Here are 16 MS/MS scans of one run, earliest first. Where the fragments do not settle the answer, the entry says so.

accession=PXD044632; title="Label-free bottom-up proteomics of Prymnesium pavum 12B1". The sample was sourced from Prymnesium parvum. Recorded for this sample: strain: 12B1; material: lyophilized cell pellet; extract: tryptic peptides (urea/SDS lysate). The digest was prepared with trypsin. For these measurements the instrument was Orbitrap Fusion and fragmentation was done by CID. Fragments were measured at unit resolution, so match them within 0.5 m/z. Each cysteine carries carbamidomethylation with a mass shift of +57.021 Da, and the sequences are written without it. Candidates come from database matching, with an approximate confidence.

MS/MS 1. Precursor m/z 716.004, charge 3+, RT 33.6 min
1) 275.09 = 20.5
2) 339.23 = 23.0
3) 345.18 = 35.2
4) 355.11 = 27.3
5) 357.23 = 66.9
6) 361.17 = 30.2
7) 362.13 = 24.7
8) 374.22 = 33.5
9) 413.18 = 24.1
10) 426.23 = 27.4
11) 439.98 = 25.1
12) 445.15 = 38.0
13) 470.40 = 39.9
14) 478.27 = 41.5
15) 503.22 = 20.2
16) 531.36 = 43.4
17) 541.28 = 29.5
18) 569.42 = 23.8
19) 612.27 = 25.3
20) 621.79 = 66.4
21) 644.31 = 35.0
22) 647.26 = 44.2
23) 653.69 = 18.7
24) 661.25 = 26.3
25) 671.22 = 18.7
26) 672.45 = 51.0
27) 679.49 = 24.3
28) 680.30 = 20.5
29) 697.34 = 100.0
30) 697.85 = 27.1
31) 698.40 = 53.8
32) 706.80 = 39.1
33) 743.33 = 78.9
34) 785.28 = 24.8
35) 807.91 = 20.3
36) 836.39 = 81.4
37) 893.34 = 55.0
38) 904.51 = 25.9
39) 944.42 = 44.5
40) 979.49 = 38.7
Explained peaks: 361.17 = b4, 621.79 = y12(2+), 661.25 = y6 or b7, 672.45 = y13(2+) or y21(3+), 743.33 = y15(2+) or b16(2+), 785.28 = b9-18, 807.91 = y16(2+), 836.39 = y17(2+) or b18(2+), 893.34 = y18(2+), 904.51 = b10, 944.42 = y9, 979.49 = y20(2+)
What it could be: {"MGTANGEAATPSNPSVADKEAK": "fairly confident, 90%"}
Intensity explained: 36%; Bonds covered: 5 of 21; Precursor neutral mass: 2144.990 Da

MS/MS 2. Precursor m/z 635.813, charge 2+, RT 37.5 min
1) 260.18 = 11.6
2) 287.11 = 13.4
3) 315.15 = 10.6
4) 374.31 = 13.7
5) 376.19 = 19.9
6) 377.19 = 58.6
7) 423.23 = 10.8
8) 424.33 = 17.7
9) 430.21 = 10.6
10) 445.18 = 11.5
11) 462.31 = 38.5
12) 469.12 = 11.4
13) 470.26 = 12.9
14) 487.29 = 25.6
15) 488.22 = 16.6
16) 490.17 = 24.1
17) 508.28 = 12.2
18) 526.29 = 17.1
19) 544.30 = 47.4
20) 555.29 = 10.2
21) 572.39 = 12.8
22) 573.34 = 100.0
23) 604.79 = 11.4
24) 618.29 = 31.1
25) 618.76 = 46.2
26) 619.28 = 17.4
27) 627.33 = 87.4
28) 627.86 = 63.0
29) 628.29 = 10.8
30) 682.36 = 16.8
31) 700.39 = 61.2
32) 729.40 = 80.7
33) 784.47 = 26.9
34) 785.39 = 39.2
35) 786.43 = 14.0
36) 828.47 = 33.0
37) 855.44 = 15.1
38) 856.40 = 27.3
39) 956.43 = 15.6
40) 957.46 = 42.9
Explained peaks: 287.11 = a4 or y3-18, 315.15 = b4, 374.31 = y4-18, 487.29 = b6, 526.29 = b7-18, 544.30 = b7, 555.29 = y5, 784.47 = y8, 855.44 = y9, 956.43 = y10
What it could be: {"SGGLTAGTAYSASK": "fairly confident, 90%"}
Intensity explained: 17%; Bonds covered: 5 of 13; Precursor neutral mass: 1269.611 Da

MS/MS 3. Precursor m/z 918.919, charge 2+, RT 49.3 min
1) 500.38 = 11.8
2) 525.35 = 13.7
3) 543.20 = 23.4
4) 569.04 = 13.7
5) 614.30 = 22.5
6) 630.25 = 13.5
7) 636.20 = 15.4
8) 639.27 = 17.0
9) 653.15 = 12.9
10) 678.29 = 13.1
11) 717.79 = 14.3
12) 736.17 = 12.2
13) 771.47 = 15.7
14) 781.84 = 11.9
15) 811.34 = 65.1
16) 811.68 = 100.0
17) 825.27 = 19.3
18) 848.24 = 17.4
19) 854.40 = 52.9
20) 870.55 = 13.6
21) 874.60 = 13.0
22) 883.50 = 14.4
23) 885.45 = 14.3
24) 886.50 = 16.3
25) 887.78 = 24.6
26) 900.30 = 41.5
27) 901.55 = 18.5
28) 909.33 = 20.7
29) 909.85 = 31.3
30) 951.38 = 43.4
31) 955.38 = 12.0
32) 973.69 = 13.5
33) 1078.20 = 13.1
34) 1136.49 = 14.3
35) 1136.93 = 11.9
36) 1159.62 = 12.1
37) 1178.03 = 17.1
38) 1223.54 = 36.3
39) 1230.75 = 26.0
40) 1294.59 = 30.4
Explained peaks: 525.35 = b6-18, 543.20 = b6, 569.04 = y11(2+), 614.30 = b7, 678.29 = y6, 886.50 = b10, 909.85 = precursor-18(2+), 951.38 = y9, 955.38 = b11-18, 1136.49 = y11, 1159.62 = b13, 1223.54 = y12, 1294.59 = y13
What it could be: {"SAAELAASGQSDAAGEM(+15.99)VR": "fairly confident, 90%"}
Intensity explained: 31%; Bonds covered: 5 of 18; Precursor neutral mass: 1835.823 Da

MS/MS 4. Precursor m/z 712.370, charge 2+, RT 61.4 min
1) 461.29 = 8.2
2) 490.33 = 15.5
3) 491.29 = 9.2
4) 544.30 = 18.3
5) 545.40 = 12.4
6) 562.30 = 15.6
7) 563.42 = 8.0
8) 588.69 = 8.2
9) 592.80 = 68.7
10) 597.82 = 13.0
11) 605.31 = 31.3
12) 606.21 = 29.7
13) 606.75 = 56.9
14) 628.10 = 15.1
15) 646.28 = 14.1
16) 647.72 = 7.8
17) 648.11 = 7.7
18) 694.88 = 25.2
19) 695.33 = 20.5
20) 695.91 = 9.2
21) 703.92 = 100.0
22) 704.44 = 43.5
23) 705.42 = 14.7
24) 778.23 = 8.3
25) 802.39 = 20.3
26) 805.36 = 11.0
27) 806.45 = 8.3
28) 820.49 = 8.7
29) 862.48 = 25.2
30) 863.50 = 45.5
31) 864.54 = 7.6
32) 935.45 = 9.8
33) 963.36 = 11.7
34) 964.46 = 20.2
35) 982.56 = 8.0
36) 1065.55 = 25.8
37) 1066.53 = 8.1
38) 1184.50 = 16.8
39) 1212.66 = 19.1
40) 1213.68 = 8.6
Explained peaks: 461.29 = b4, 490.33 = y4, 544.30 = b5-18, 562.30 = b5, 605.31 = y5, 606.75 = y11(2+), 704.44 = y6, 705.42 = y6 13C, 805.36 = y7, 862.48 = y8, 963.36 = y9
What it could be: {"LVFTTGTVDTQNK": "confident, 99%"}
Intensity explained: 31%; Bonds covered: 7 of 12; Precursor neutral mass: 1422.725 Da

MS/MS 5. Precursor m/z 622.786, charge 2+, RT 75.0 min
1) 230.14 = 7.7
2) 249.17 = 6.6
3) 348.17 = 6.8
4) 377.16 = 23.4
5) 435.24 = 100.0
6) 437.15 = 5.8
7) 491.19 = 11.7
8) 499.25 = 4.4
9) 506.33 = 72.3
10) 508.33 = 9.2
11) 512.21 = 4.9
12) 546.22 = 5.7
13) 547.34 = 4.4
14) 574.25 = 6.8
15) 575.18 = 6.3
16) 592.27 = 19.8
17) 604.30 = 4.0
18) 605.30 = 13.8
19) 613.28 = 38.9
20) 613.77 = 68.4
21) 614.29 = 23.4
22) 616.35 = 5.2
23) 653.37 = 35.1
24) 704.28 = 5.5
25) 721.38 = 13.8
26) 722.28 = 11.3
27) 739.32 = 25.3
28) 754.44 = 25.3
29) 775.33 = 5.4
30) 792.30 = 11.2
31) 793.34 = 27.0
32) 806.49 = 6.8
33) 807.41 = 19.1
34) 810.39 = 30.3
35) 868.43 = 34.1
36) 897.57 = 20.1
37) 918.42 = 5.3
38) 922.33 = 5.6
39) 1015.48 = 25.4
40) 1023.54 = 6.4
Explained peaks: 230.14 = b2, 377.16 = b3, 435.24 = y3, 491.19 = b4, 499.25 = y8-18(2+), 506.33 = y4, 508.33 = y8(2+), 574.25 = b5-18, 592.27 = b5, 613.77 = precursor-18(2+), 653.37 = y5, 721.38 = b6-18, 739.32 = b6, 754.44 = y6, 792.30 = b7-18, 793.34 = b7-17, 810.39 = b7, 868.43 = y7, 1015.48 = y8
What it could be: {"NDFNTFAPYR": "confident, 99%"}
Intensity explained: 72%; Bonds covered: 6 of 9; Precursor neutral mass: 1243.557 Da

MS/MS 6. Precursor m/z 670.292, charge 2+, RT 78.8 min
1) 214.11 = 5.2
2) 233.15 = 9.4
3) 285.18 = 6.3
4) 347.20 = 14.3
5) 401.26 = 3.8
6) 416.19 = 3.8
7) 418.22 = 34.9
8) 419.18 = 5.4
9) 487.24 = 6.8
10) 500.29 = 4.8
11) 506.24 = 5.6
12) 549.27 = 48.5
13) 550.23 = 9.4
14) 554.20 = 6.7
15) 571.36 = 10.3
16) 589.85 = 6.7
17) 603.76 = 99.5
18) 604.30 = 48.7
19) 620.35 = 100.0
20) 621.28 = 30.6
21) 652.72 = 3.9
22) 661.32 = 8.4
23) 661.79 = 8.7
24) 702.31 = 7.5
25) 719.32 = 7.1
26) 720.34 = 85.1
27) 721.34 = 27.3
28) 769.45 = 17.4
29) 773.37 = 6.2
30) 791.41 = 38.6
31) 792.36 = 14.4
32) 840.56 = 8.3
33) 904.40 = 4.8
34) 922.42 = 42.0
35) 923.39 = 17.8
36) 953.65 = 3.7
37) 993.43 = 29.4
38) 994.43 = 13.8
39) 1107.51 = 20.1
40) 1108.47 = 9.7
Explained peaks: 233.15 = y2, 347.20 = y3, 401.26 = y4-17, 418.22 = y4, 419.18 = y4 13C, 506.24 = b4, 549.27 = y5, 550.23 = y5 13C, 604.30 = b5-17, 620.35 = y6, 661.32 = precursor-18(2+), 719.32 = y7, 720.34 = b6, 721.34 = b6 13C, 773.37 = b7-18, 791.41 = b7, 792.36 = b7 13C, 904.40 = b8-18, 922.42 = b8, 923.39 = b8 13C, 993.43 = b9, 994.43 = b9 13C, 1107.51 = b10, 1108.47 = b10 13C
What it could be: {"FTEQDVAMANVD": "confident, 99%"}
Intensity explained: 72%; Bonds covered: 7 of 11; Precursor neutral mass: 1338.569 Da

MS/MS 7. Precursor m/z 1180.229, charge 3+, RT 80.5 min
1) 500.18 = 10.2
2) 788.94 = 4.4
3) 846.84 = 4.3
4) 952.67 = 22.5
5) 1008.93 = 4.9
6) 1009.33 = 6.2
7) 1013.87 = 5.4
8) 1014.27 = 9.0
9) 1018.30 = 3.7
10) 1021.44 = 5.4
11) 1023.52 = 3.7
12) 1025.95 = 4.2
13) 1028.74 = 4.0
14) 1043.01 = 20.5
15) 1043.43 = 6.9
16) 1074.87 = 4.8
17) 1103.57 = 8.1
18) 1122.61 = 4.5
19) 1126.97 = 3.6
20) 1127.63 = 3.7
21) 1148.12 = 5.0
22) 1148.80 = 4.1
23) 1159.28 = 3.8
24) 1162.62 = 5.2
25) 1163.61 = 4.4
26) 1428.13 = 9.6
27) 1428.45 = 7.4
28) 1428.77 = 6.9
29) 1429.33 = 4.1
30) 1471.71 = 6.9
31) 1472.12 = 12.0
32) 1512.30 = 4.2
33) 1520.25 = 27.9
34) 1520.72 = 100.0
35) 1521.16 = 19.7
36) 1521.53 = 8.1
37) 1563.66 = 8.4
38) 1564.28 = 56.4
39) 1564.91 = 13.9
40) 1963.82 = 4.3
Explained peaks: 500.18 = b5, 952.67 = y28(3+), 1009.33 = y19(2+), 1014.27 = y30(3+), 1025.95 = b22(2+), 1043.01 = y31(3+), 1428.13 = y28(2+), 1472.12 = y29(2+), 1520.25 = y30(2+), 1563.66 = y31(2+), 1963.82 = b21
What it could be: {"ADLISPSPPAASQVTSPSAADSPEWSDSSTRPQAK": "tentative, 60%"}
Precursor neutral mass: 3537.665 Da

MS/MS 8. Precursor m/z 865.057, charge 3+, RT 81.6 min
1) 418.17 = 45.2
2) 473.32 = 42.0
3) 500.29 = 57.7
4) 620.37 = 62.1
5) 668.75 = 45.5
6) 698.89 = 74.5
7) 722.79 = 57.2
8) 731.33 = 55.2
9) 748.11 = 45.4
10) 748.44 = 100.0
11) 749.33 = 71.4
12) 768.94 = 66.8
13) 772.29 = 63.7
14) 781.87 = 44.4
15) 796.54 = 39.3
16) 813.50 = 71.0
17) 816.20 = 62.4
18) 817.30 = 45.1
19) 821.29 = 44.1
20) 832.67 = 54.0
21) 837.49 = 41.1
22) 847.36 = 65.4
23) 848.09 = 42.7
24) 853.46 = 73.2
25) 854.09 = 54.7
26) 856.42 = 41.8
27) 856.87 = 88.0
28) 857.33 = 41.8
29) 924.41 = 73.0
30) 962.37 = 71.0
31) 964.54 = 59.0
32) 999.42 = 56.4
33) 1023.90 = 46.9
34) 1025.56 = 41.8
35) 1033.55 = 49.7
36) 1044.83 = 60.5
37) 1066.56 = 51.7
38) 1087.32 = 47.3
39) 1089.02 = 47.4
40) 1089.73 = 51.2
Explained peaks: 418.17 = y3, 620.37 = y5, 748.44 = y6, 962.37 = y8, 1033.55 = y9
What it could be: {"AQELQHNEFYGGDAATIQAMENR": "fairly confident, 90%"}
Intensity explained: 15%; Bonds covered: 5 of 22; Precursor neutral mass: 2592.149 Da

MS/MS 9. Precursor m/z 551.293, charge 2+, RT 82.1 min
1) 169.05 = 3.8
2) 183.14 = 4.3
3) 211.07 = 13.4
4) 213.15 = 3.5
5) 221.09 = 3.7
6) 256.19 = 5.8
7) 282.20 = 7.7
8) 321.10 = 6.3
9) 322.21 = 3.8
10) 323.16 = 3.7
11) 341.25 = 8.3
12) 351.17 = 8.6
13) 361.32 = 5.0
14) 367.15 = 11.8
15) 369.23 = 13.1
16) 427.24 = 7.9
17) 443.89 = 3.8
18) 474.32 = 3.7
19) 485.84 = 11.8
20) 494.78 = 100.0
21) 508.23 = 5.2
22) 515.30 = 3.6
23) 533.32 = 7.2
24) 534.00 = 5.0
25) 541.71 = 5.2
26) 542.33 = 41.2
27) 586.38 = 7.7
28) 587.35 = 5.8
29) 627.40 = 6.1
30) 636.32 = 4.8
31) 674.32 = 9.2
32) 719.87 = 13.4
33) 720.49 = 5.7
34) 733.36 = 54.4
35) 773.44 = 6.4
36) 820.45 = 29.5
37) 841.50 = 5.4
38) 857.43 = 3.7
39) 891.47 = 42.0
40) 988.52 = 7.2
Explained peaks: 183.14 = a2, 211.07 = b2, 282.20 = b3, 322.21 = y2, 341.25 = a4, 351.17 = b4-18, 367.15 = y5(2+), 369.23 = b4, 485.84 = y8-18(2+), 494.78 = y8(2+), 508.23 = y3, 542.33 = precursor-18(2+), 636.32 = y4, 733.36 = y5, 820.45 = y6, 891.47 = y7, 988.52 = y8
What it could be: {"LPASPQWFR": "confident, 99%"}
Intensity explained: 74%; Bonds covered: 7 of 8; Precursor neutral mass: 1100.571 Da

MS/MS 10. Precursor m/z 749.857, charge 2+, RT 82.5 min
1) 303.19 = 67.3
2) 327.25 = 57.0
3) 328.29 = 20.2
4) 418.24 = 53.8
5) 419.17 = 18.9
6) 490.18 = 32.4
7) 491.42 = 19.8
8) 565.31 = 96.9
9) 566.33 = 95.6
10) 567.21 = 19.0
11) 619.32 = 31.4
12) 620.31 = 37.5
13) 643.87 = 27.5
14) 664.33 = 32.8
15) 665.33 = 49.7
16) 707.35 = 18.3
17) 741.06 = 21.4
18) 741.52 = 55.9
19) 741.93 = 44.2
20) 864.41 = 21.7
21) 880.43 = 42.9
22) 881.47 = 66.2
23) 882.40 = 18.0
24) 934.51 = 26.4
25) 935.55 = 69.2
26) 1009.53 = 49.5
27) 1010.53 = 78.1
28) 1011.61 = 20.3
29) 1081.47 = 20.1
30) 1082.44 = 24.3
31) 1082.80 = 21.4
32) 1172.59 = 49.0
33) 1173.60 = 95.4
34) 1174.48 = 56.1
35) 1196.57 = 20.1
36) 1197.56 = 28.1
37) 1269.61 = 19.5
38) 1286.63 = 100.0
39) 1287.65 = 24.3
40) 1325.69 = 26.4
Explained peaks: 303.19 = y2, 327.25 = b3, 418.24 = y3, 419.17 = y3 13C, 490.18 = b4, 565.31 = y4, 619.32 = b5, 664.33 = y5, 741.06 = precursor-18(2+), 880.43 = y7, 934.51 = b8, 1009.53 = y8, 1081.47 = b9, 1172.59 = y9, 1196.57 = b10
What it could be: {"NVLYESEVFDQR": "confident, 99%"}
Intensity explained: 37%; Bonds covered: 7 of 11; Precursor neutral mass: 1497.699 Da

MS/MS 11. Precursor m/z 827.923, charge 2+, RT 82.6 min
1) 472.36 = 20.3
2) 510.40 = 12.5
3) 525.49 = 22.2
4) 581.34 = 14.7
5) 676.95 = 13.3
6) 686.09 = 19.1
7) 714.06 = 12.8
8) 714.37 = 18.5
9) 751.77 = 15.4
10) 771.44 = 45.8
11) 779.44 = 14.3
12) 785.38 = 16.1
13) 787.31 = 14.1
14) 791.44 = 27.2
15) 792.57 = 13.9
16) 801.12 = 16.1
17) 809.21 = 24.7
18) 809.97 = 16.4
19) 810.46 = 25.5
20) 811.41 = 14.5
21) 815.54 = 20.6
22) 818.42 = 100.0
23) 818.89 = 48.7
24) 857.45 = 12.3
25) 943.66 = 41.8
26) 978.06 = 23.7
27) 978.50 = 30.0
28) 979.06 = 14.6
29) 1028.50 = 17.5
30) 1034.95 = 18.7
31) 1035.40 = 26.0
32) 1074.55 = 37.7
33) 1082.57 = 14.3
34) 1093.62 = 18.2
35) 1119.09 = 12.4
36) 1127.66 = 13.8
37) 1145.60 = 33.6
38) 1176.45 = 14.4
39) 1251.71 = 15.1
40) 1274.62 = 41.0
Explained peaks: 472.36 = y4, 510.40 = b5, 581.34 = b6, 714.37 = y7-17, 771.44 = y15(2+), 810.46 = y8-18, 811.41 = y8-18 13C, 818.42 = precursor-18(2+), 943.66 = y9, 1074.55 = y10, 1145.60 = y11, 1274.62 = y12
What it could be: {"IPAVEAMDPSTASPLR": "fairly confident, 90%"}
Intensity explained: 44%; Bonds covered: 6 of 15; Precursor neutral mass: 1653.831 Da

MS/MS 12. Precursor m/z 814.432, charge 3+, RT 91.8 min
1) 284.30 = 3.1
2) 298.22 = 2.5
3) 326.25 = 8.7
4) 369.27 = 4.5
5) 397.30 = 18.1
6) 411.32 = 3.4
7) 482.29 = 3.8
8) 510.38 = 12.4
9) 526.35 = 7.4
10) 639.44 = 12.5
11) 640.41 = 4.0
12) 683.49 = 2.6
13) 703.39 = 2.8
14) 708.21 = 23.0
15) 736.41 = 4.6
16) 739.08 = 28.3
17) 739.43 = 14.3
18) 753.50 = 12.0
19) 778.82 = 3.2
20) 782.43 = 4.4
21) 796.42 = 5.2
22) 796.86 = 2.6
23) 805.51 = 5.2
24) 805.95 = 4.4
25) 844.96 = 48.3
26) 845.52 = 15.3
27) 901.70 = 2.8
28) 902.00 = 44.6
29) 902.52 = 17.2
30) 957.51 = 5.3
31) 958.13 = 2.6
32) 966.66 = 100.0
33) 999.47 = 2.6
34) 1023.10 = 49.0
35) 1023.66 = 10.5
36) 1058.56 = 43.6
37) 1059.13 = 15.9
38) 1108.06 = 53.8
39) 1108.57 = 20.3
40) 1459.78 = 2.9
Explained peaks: 298.22 = a3, 326.25 = b3, 369.27 = a4, 397.30 = b4, 482.29 = a5, 510.38 = b5, 639.44 = b6, 640.41 = b6 13C, 703.39 = y12(2+), 736.41 = b7-17, 739.08 = y20(3+), 753.50 = b7, 796.42 = y14(2+), 844.96 = y15(2+), 902.00 = y16(2+), 957.51 = y17-18(2+), 966.66 = y17(2+), 1023.10 = y18(2+), 1058.56 = y19(2+), 1108.06 = y20(2+)
What it could be: {"IIVAIENPADVCVISARPYGQR": "fairly confident, 90%"}
Intensity explained: 74%; Bonds covered: 8 of 21; Precursor neutral mass: 2440.274 Da

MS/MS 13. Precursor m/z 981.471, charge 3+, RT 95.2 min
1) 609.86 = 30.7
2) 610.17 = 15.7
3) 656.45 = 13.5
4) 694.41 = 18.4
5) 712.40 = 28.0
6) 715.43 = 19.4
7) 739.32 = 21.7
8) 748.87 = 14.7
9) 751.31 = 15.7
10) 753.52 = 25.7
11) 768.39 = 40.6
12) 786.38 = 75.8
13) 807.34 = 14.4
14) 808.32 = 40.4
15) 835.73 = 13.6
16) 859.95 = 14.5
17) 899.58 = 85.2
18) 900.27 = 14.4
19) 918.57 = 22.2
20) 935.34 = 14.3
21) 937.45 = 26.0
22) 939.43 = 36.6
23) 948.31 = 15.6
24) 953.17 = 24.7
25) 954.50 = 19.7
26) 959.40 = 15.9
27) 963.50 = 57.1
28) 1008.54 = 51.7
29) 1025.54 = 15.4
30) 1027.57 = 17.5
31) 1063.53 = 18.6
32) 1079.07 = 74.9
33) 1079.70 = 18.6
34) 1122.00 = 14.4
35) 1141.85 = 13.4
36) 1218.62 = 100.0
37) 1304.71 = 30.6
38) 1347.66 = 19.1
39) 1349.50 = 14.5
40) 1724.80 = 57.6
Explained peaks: 609.86 = y12(2+), 694.41 = y6, 715.43 = b8, 751.31 = y7, 768.39 = b9-18, 786.38 = b9, 808.32 = y8, 937.45 = y9, 954.50 = b11, 1008.54 = y10, 1025.54 = b12, 1079.07 = y23(2+), 1218.62 = y12, 1347.66 = y13, 1724.80 = b20
What it could be: {"SLALDGSAAPAAGGGAEQAEPIAEGGDGSIFR": "fairly confident, 90%"}
Intensity explained: 51%; Bonds covered: 11 of 31; Precursor neutral mass: 2941.391 Da

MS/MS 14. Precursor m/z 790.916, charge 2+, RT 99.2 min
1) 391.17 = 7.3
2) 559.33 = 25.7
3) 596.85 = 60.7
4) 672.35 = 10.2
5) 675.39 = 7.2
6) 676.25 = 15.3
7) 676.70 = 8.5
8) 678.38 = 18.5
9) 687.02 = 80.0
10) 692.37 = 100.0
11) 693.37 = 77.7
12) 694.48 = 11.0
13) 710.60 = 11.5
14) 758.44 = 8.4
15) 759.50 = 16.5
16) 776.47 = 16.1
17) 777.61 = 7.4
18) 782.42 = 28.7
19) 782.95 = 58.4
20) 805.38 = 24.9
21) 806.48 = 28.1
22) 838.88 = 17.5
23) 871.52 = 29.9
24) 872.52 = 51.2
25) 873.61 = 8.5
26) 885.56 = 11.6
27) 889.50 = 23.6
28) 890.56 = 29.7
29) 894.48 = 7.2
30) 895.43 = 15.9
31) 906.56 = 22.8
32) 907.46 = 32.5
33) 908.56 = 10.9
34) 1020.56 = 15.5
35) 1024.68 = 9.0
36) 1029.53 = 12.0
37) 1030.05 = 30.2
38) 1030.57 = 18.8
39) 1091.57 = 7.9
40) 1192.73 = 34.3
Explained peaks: 675.39 = b6, 692.37 = y6, 758.44 = b7-18, 776.47 = b7, 777.61 = b7 13C, 805.38 = y7, 871.52 = b8-18, 889.50 = b8, 906.56 = y8
What it could be: {"FITEALTLPEAYGR": "tentative, 60%"}
Precursor neutral mass: 1579.817 Da

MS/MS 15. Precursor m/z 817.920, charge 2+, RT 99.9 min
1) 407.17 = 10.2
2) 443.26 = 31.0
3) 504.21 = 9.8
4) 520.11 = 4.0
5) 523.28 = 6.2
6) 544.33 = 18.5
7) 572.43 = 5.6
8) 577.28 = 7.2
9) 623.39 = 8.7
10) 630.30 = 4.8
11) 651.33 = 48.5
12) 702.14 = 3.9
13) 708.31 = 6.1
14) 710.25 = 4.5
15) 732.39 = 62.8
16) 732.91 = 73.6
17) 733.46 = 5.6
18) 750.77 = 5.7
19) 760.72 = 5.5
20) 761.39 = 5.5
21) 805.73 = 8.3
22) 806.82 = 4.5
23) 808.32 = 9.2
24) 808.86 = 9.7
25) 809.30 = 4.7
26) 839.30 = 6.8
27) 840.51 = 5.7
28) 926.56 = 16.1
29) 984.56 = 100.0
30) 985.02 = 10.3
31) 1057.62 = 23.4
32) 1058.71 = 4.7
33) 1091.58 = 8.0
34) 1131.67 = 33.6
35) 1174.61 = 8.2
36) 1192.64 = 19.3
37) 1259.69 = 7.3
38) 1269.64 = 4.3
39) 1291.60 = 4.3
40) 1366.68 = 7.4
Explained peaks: 443.26 = y4, 504.21 = b4, 544.33 = y5, 623.39 = a5, 630.30 = y11(2+), 651.33 = b5, 808.86 = precursor-18(2+), 984.56 = y9, 1091.58 = b9, 1131.67 = y10, 1174.61 = b10-18, 1192.64 = b10, 1259.69 = y11
What it could be: {"FDIQFPETLTPAQK": "fairly confident, 90%"}
Intensity explained: 49%; Bonds covered: 5 of 13; Precursor neutral mass: 1633.825 Da

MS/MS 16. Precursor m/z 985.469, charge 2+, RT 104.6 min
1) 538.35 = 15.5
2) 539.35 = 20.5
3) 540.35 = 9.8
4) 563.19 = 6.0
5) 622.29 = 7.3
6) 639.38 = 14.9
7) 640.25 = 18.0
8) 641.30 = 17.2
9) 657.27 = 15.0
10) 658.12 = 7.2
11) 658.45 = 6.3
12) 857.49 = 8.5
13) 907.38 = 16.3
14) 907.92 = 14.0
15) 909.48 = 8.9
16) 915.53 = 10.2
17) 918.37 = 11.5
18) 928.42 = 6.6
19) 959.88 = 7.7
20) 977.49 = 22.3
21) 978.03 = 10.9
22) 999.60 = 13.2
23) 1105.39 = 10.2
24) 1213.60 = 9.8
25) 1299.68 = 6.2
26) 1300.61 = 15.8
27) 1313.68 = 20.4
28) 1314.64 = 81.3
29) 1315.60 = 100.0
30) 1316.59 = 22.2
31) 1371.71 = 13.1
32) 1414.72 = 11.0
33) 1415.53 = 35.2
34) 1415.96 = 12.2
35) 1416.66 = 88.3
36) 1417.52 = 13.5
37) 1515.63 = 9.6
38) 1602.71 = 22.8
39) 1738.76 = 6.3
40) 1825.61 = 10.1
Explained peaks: 538.35 = b6-18, 539.35 = b6-17, 540.35 = b6-17 13C, 563.19 = y5, 639.38 = b7-18, 640.25 = b7-17, 657.27 = b7 or y11(2+), 857.49 = y15(2+), 1313.68 = y11, 1414.72 = y12
What it could be: {"AANLSVTPIDDYFDDVSK": "tentative, 60%"}
Precursor neutral mass: 1968.923 Da